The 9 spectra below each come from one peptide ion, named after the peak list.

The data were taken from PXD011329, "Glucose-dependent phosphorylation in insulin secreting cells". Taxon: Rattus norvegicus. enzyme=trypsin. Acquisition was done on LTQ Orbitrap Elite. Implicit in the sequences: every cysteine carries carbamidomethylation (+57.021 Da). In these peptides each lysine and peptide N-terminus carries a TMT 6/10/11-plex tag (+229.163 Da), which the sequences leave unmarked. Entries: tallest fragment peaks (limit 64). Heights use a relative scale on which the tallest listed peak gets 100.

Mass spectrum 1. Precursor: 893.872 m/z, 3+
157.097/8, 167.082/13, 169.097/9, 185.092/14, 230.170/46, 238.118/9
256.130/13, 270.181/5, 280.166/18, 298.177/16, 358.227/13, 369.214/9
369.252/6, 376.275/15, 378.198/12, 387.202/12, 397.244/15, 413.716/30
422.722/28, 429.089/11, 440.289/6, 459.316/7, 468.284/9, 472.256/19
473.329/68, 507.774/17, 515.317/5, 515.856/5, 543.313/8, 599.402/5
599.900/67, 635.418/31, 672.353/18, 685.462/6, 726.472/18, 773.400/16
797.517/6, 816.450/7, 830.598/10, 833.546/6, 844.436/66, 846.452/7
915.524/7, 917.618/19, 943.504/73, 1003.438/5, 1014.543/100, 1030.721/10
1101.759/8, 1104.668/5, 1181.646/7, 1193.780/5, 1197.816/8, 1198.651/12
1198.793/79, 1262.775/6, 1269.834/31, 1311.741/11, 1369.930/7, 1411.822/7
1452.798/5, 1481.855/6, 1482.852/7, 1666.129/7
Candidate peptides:
#1 QGQETAVAPSLVAPALSKPK (0.99)
Theoretical neutral mass: 2678.5939 Da; Bonds covered: 13 of 19
Fragment assignments:
157.097/8 (internal PS-CO), 167.082/13 (internal PS-H2O), 169.097/9 (internal AP), 185.092/14 (internal PS), 230.170/46 (tag ion), 238.118/9 (internal APS-H2O)
256.130/13 (internal APS), 270.181/5 (unassigned), 280.166/18 (internal PSL-H2O), 298.177/16 (internal PSL), 358.227/13 (b1), 369.214/9 (internal APSL)
369.252/6 (unassigned), 376.275/15 (y1), 378.198/12 (unassigned), 387.202/12 (unassigned), 397.244/15 (b2-H2O), 413.716/30 (unassigned)
422.722/28 (unassigned), 429.089/11 (unassigned), 440.289/6 (unassigned), 459.316/7 (y4^2), 468.284/9 (internal PSLVA), 472.256/19 (unassigned)
473.329/68 (y2), 507.774/17 (unassigned), 515.317/5 (a3), 515.856/5 (y5^2), 543.313/8 (b3), 599.402/5 (unassigned)
599.900/67 (y7^2), 635.418/31 (y8^2), 672.353/18 (b4), 685.462/6 (unassigned), 726.472/18 (internal PALSK), 773.400/16 (b5)
797.517/6 (unassigned), 816.450/7 (unassigned), 830.598/10 (unassigned), 833.546/6 (y12^2), 844.436/66 (b6), 846.452/7 (unassigned)
915.524/7 (unassigned), 917.618/19 (y4), 943.504/73 (b7), 1003.438/5 (unassigned), 1014.543/100 (b8), 1030.721/10 (unassigned)
1101.759/8 (unassigned), 1104.668/5 (unassigned), 1181.646/7 (unassigned), 1193.780/5 (unassigned), 1197.816/8 (unassigned), 1198.651/12 (unassigned)
1198.793/79 (y7), 1262.775/6 (unassigned), 1269.834/31 (y8), 1311.741/11 (unassigned), 1369.930/7 (unassigned), 1411.822/7 (unassigned)
1452.798/5 (unassigned), 1481.855/6 (unassigned), 1482.852/7 (unassigned), 1666.129/7 (unassigned)

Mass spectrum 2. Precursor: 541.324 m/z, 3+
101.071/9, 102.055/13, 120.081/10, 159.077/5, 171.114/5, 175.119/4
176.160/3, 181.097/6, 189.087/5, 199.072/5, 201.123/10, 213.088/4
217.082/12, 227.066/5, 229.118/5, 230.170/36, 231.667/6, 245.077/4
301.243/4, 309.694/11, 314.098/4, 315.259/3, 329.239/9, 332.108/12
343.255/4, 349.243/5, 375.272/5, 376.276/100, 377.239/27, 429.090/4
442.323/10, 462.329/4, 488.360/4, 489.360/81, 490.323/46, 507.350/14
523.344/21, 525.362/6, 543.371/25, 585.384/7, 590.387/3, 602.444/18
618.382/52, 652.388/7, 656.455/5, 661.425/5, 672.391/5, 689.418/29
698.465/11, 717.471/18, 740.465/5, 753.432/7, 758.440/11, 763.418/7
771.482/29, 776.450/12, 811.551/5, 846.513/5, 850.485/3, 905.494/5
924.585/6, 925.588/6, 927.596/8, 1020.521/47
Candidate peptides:
#1 FIQASEDLLK (0.99)
Theoretical neutral mass: 1620.9493 Da; Bonds covered: 9 of 9
Fragment assignments:
101.071/9 (imm(Q)), 102.055/13 (imm(E)), 120.081/10 (imm(F)), 159.077/5 (internal AS), 171.114/5 (unassigned), 175.119/4 (unassigned)
176.160/3 (unassigned), 181.097/6 (unassigned), 189.087/5 (internal SE-CO), 199.072/5 (internal SE-H2O), 201.123/10 (internal DL-CO), 213.088/4 (unassigned)
217.082/12 (internal SE), 227.066/5 (internal ED-H2O), 229.118/5 (internal DL), 230.170/36 (tag ion), 231.667/6 (unassigned), 245.077/4 (internal ED)
301.243/4 (unassigned), 309.694/11 (unassigned), 314.098/4 (internal SED-H2O), 315.259/3 (unassigned), 329.239/9 (unassigned), 332.108/12 (internal SED)
343.255/4 (unassigned), 349.243/5 (a1), 375.272/5 (unassigned), 376.276/100 (y1), 377.239/27 (b1), 429.090/4 (unassigned)
442.323/10 (unassigned), 462.329/4 (a2), 488.360/4 (unassigned), 489.360/81 (y2), 490.323/46 (b2), 507.350/14 (unassigned)
523.344/21 (unassigned), 525.362/6 (unassigned), 543.371/25 (unassigned), 585.384/7 (unassigned), 590.387/3 (a3), 602.444/18 (y3)
618.382/52 (b3), 652.388/7 (unassigned), 656.455/5 (unassigned), 661.425/5 (a4), 672.391/5 (b4-NH3), 689.418/29 (b4)
698.465/11 (unassigned), 717.471/18 (y4), 740.465/5 (unassigned), 753.432/7 (unassigned), 758.440/11 (b5-H2O), 763.418/7 (unassigned)
771.482/29 (unassigned), 776.450/12 (b5), 811.551/5 (unassigned), 846.513/5 (y5), 850.485/3 (unassigned), 905.494/5 (b6)
924.585/6 (unassigned), 925.588/6 (unassigned), 927.596/8 (unassigned), 1020.521/47 (b7)

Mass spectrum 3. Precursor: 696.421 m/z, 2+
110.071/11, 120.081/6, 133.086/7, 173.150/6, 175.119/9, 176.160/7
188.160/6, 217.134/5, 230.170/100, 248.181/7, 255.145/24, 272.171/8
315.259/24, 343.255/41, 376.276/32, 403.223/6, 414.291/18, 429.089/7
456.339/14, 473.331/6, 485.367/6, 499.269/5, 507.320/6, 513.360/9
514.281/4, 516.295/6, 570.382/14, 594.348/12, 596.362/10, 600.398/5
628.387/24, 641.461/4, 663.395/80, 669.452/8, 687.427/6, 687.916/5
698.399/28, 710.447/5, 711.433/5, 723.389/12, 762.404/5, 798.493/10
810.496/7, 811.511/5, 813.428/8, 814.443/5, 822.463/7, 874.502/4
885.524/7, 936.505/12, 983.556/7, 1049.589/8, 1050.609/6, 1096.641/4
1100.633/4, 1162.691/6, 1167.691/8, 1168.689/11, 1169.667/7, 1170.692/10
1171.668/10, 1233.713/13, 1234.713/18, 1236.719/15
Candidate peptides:
#1 LLNVESMK (0.99)
Theoretical neutral mass: 1390.8260 Da; Bonds covered: 7 of 7
Fragment assignments:
110.071/11 (unassigned), 120.081/6 (unassigned), 133.086/7 (unassigned), 173.150/6 (unassigned), 175.119/9 (unassigned), 176.160/7 (unassigned)
188.160/6 (unassigned), 217.134/5 (unassigned), 230.170/100 (tag ion), 248.181/7 (unassigned), 255.145/24 (unassigned), 272.171/8 (unassigned)
315.259/24 (a1), 343.255/41 (b1), 376.276/32 (y1), 403.223/6 (y5-NH3^2), 414.291/18 (unassigned), 429.089/7 (unassigned)
456.339/14 (b2), 473.331/6 (unassigned), 485.367/6 (unassigned), 499.269/5 (unassigned), 507.320/6 (y2), 513.360/9 (unassigned)
514.281/4 (unassigned), 516.295/6 (y7-H2O^2), 570.382/14 (b3), 594.348/12 (y3), 596.362/10 (unassigned), 600.398/5 (unassigned)
628.387/24 (unassigned), 641.461/4 (unassigned), 663.395/80 (unassigned), 669.452/8 (b4), 687.427/6 (unassigned), 687.916/5 (unassigned)
698.399/28 (unassigned), 710.447/5 (unassigned), 711.433/5 (unassigned), 723.389/12 (y4), 762.404/5 (unassigned), 798.493/10 (b5)
810.496/7 (unassigned), 811.511/5 (unassigned), 813.428/8 (unassigned), 814.443/5 (unassigned), 822.463/7 (y5), 874.502/4 (unassigned)
885.524/7 (b6), 936.505/12 (y6), 983.556/7 (unassigned), 1049.589/8 (y7), 1050.609/6 (unassigned), 1096.641/4 (unassigned)
1100.633/4 (unassigned), 1162.691/6 (unassigned), 1167.691/8 (unassigned), 1168.689/11 (unassigned), 1169.667/7 (unassigned), 1170.692/10 (unassigned)
1171.668/10 (unassigned), 1233.713/13 (unassigned), 1234.713/18 (unassigned), 1236.719/15 (unassigned)

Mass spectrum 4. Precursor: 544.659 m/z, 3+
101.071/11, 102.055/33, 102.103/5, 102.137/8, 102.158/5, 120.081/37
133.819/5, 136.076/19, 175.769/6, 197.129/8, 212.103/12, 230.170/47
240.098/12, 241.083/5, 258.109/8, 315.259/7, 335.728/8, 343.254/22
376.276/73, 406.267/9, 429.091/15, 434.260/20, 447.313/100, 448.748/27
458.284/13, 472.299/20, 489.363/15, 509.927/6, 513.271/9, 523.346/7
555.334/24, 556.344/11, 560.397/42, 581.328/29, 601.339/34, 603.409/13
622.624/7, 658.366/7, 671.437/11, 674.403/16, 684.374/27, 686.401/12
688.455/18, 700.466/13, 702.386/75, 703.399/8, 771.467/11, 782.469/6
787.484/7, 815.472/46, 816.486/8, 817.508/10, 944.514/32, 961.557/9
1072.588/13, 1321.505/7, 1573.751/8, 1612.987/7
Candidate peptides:
#1 LEETLEQLAK (0.98)
Theoretical neutral mass: 1630.9547 Da; Bonds covered: 9 of 9
Fragment assignments:
101.071/11 (imm(Q)), 102.055/33 (imm(E)), 102.103/5 (unassigned), 102.137/8 (unassigned), 102.158/5 (unassigned), 120.081/37 (unassigned)
133.819/5 (unassigned), 136.076/19 (unassigned), 175.769/6 (unassigned), 197.129/8 (unassigned), 212.103/12 (unassigned), 230.170/47 (tag ion)
240.098/12 (internal EQ-H2O), 241.083/5 (unassigned), 258.109/8 (internal EQ), 315.259/7 (a1), 335.728/8 (unassigned), 343.254/22 (b1)
376.276/73 (y1), 406.267/9 (unassigned), 429.091/15 (unassigned), 434.260/20 (unassigned), 447.313/100 (y2), 448.748/27 (unassigned)
458.284/13 (unassigned), 472.299/20 (b2), 489.363/15 (unassigned), 509.927/6 (unassigned), 513.271/9 (unassigned), 523.346/7 (unassigned)
555.334/24 (unassigned), 556.344/11 (unassigned), 560.397/42 (y3), 581.328/29 (unassigned), 601.339/34 (b3), 603.409/13 (unassigned)
622.624/7 (unassigned), 658.366/7 (unassigned), 671.437/11 (unassigned), 674.403/16 (unassigned), 684.374/27 (b4-H2O), 686.401/12 (unassigned)
688.455/18 (y4), 700.466/13 (unassigned), 702.386/75 (b4), 703.399/8 (unassigned), 771.467/11 (unassigned), 782.469/6 (unassigned)
787.484/7 (unassigned), 815.472/46 (b5), 816.486/8 (precursor^2), 817.508/10 (unassigned), 944.514/32 (b6), 961.557/9 (unassigned)
1072.588/13 (unassigned), 1321.505/7 (unassigned), 1573.751/8 (unassigned), 1612.987/7 (unassigned)

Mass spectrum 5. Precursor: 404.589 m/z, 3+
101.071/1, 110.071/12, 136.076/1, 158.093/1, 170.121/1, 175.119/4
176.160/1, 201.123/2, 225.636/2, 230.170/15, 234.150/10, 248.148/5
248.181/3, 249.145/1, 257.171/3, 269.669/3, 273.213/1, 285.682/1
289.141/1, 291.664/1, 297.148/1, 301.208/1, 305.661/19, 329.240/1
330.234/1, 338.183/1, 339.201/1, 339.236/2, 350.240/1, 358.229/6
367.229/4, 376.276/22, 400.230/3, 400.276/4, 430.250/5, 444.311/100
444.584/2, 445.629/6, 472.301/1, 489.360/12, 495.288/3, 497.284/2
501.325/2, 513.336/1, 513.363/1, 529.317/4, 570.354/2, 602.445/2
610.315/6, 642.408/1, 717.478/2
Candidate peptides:
#1 AEVLGHK (0.99)
Theoretical neutral mass: 1210.7440 Da; Bonds covered: 6 of 6
Fragment assignments:
101.071/1 (unassigned), 110.071/12 (imm(H)), 136.076/1 (unassigned), 158.093/1 (unassigned), 170.121/1 (unassigned), 175.119/4 (unassigned)
176.160/1 (unassigned), 201.123/2 (unassigned), 225.636/2 (unassigned), 230.170/15 (tag ion), 234.150/10 (unassigned), 248.148/5 (unassigned)
248.181/3 (unassigned), 249.145/1 (unassigned), 257.171/3 (y2^2), 269.669/3 (unassigned), 273.213/1 (a1), 285.682/1 (y3^2)
289.141/1 (unassigned), 291.664/1 (unassigned), 297.148/1 (unassigned), 301.208/1 (b1), 305.661/19 (unassigned), 329.240/1 (unassigned)
330.234/1 (unassigned), 338.183/1 (unassigned), 339.201/1 (unassigned), 339.236/2 (unassigned), 350.240/1 (unassigned), 358.229/6 (unassigned)
367.229/4 (unassigned), 376.276/22 (y1), 400.230/3 (unassigned), 400.276/4 (unassigned), 430.250/5 (b2), 444.311/100 (unassigned)
444.584/2 (unassigned), 445.629/6 (unassigned), 472.301/1 (unassigned), 489.360/12 (unassigned), 495.288/3 (unassigned), 497.284/2 (unassigned)
501.325/2 (a3), 513.336/1 (y2), 513.363/1 (unassigned), 529.317/4 (b3), 570.354/2 (y3), 602.445/2 (unassigned)
610.315/6 (unassigned), 642.408/1 (b4), 717.478/2 (unassigned)

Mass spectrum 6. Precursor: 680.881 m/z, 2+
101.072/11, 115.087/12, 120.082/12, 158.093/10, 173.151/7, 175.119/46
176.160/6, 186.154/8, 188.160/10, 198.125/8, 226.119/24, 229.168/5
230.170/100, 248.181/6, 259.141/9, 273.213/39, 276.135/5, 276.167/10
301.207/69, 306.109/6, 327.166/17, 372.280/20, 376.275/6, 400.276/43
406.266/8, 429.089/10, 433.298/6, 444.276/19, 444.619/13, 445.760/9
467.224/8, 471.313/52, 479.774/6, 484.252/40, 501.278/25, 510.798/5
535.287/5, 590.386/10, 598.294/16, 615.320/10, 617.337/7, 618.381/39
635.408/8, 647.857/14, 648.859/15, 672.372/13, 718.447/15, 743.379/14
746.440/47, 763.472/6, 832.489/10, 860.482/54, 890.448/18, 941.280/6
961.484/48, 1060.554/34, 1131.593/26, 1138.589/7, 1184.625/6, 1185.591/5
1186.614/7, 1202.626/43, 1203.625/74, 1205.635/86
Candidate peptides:
#1 AVAFQNPQTR (0.99)
Theoretical neutral mass: 1359.7462 Da; Bonds covered: 8 of 9
Fragment assignments:
101.072/11 (imm(Q)), 115.087/12 (unassigned), 120.082/12 (imm(F)), 158.093/10 (y1-NH3), 173.151/7 (unassigned), 175.119/46 (y1)
176.160/6 (unassigned), 186.154/8 (unassigned), 188.160/10 (unassigned), 198.125/8 (internal PQ-CO), 226.119/24 (internal PQ), 229.168/5 (unassigned)
230.170/100 (tag ion), 248.181/6 (unassigned), 259.141/9 (y2-NH3), 273.213/39 (a1), 276.135/5 (internal FQ), 276.167/10 (y2)
301.207/69 (b1), 306.109/6 (unassigned), 327.166/17 (internal PQT), 372.280/20 (a2), 376.275/6 (unassigned), 400.276/43 (b2)
406.266/8 (unassigned), 429.089/10 (unassigned), 433.298/6 (unassigned), 444.276/19 (unassigned), 444.619/13 (unassigned), 445.760/9 (unassigned)
467.224/8 (unassigned), 471.313/52 (b3), 479.774/6 (unassigned), 484.252/40 (y4-NH3), 501.278/25 (y4), 510.798/5 (unassigned)
535.287/5 (unassigned), 590.386/10 (a4), 598.294/16 (y5-NH3), 615.320/10 (y5), 617.337/7 (unassigned), 618.381/39 (b4)
635.408/8 (unassigned), 647.857/14 (unassigned), 648.859/15 (unassigned), 672.372/13 (precursor-NH3^2), 718.447/15 (a5), 743.379/14 (y6)
746.440/47 (b5), 763.472/6 (unassigned), 832.489/10 (a6), 860.482/54 (b6), 890.448/18 (y7), 941.280/6 (unassigned)
961.484/48 (y8), 1060.554/34 (y9), 1131.593/26 (unassigned), 1138.589/7 (unassigned), 1184.625/6 (unassigned), 1185.591/5 (unassigned)
1186.614/7 (unassigned), 1202.626/43 (unassigned), 1203.625/74 (unassigned), 1205.635/86 (unassigned)

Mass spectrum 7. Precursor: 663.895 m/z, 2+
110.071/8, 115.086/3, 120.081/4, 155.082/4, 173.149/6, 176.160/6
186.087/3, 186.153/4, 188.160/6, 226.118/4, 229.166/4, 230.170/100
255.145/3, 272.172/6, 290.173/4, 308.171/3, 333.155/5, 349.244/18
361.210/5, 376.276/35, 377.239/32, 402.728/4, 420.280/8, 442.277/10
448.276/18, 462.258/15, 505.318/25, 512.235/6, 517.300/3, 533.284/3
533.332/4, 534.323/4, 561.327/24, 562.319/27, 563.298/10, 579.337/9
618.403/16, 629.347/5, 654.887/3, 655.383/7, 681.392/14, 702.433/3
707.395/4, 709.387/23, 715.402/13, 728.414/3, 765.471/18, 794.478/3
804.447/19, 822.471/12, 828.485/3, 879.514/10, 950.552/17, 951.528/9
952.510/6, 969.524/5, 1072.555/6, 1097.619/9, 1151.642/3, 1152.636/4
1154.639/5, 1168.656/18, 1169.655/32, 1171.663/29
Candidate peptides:
#1 FANFIEK (0.99)
Theoretical neutral mass: 1325.7749 Da; Bonds covered: 6 of 6
Fragment assignments:
110.071/8 (unassigned), 115.086/3 (unassigned), 120.081/4 (imm(F)), 155.082/4 (unassigned), 173.149/6 (unassigned), 176.160/6 (unassigned)
186.087/3 (internal AN), 186.153/4 (unassigned), 188.160/6 (unassigned), 226.118/4 (unassigned), 229.166/4 (unassigned), 230.170/100 (tag ion)
255.145/3 (unassigned), 272.172/6 (unassigned), 290.173/4 (unassigned), 308.171/3 (unassigned), 333.155/5 (internal ANF), 349.244/18 (a1)
361.210/5 (unassigned), 376.276/35 (y1), 377.239/32 (b1), 402.728/4 (unassigned), 420.280/8 (a2), 442.277/10 (unassigned)
448.276/18 (b2), 462.258/15 (unassigned), 505.318/25 (y2), 512.235/6 (unassigned), 517.300/3 (unassigned), 533.284/3 (unassigned)
533.332/4 (unassigned), 534.323/4 (a3), 561.327/24 (unassigned), 562.319/27 (b3), 563.298/10 (unassigned), 579.337/9 (unassigned)
618.403/16 (y3), 629.347/5 (unassigned), 654.887/3 (precursor-H2O^2), 655.383/7 (precursor-NH3^2), 681.392/14 (a4), 702.433/3 (unassigned)
707.395/4 (unassigned), 709.387/23 (b4), 715.402/13 (unassigned), 728.414/3 (unassigned), 765.471/18 (y4), 794.478/3 (a5)
804.447/19 (unassigned), 822.471/12 (b5), 828.485/3 (unassigned), 879.514/10 (y5), 950.552/17 (y6), 951.528/9 (unassigned)
952.510/6 (unassigned), 969.524/5 (unassigned), 1072.555/6 (unassigned), 1097.619/9 (unassigned), 1151.642/3 (unassigned), 1152.636/4 (unassigned)
1154.639/5 (unassigned), 1168.656/18 (unassigned), 1169.655/32 (unassigned), 1171.663/29 (unassigned)

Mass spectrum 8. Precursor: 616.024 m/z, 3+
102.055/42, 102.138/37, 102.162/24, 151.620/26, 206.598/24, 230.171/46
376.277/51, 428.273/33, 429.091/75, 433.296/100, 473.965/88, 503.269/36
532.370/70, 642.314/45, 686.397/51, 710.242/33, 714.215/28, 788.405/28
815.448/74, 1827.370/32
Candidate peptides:
#1 DVIEEVTEAVVGK (0.90)
Theoretical neutral mass: 1845.0501 Da; Bonds covered: 5 of 12
Fragment assignments:
102.055/42 (imm(E)), 102.138/37 (unassigned), 102.162/24 (unassigned), 151.620/26 (unassigned), 206.598/24 (unassigned), 230.171/46 (tag ion)
376.277/51 (y1), 428.273/33 (unassigned), 429.091/75 (unassigned), 433.296/100 (y2), 473.965/88 (unassigned), 503.269/36 (unassigned)
532.370/70 (y3), 642.314/45 (unassigned), 686.397/51 (b4), 710.242/33 (unassigned), 714.215/28 (unassigned), 788.405/28 (unassigned)
815.448/74 (b5), 1827.370/32 (unassigned)

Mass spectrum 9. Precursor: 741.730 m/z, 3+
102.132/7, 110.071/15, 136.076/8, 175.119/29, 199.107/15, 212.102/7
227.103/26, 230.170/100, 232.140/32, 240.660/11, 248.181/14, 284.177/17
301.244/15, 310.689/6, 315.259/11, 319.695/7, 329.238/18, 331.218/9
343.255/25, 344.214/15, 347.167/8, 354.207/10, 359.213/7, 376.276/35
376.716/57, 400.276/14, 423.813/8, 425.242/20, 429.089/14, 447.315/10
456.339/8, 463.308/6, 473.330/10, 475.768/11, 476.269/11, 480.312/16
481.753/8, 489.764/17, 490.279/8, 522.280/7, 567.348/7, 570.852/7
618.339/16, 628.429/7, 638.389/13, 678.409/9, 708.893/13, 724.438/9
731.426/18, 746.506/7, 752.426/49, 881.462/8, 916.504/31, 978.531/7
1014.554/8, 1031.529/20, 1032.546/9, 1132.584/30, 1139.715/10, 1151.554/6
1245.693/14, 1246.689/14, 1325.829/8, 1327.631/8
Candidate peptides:
#1 IHSANPELTDGQIQAMLR (0.99)
Theoretical neutral mass: 2222.1680 Da; Bonds covered: 14 of 17
Fragment assignments:
102.132/7 (unassigned), 110.071/15 (imm(H)), 136.076/8 (unassigned), 175.119/29 (y1), 199.107/15 (internal PE-CO), 212.102/7 (internal NP)
227.103/26 (internal PE), 230.170/100 (tag ion), 232.140/32 (unassigned), 240.660/11 (b2^2), 248.181/14 (unassigned), 284.177/17 (b3^2)
301.244/15 (unassigned), 310.689/6 (b4-H2O^2), 315.259/11 (a1), 319.695/7 (b4^2), 329.238/18 (unassigned), 331.218/9 (unassigned)
343.255/25 (b1), 344.214/15 (unassigned), 347.167/8 (unassigned), 354.207/10 (unassigned), 359.213/7 (unassigned), 376.276/35 (unassigned)
376.716/57 (b5^2), 400.276/14 (unassigned), 423.813/8 (unassigned), 425.242/20 (b6^2), 429.089/14 (unassigned), 447.315/10 (unassigned)
456.339/8 (unassigned), 463.308/6 (unassigned), 473.330/10 (unassigned), 475.768/11 (unassigned), 476.269/11 (unassigned), 480.312/16 (b2)
481.753/8 (unassigned), 489.764/17 (b7^2), 490.279/8 (y4), 522.280/7 (unassigned), 567.348/7 (b3), 570.852/7 (unassigned)
618.339/16 (y5), 628.429/7 (unassigned), 638.389/13 (b4), 678.409/9 (unassigned), 708.893/13 (unassigned), 724.438/9 (unassigned)
731.426/18 (y6), 746.506/7 (unassigned), 752.426/49 (b5), 881.462/8 (unassigned), 916.504/31 (y8), 978.531/7 (unassigned)
1014.554/8 (unassigned), 1031.529/20 (y9), 1032.546/9 (unassigned), 1132.584/30 (y10), 1139.715/10 (unassigned), 1151.554/6 (unassigned)
1245.693/14 (unassigned), 1246.689/14 (unassigned), 1325.829/8 (unassigned), 1327.631/8 (unassigned)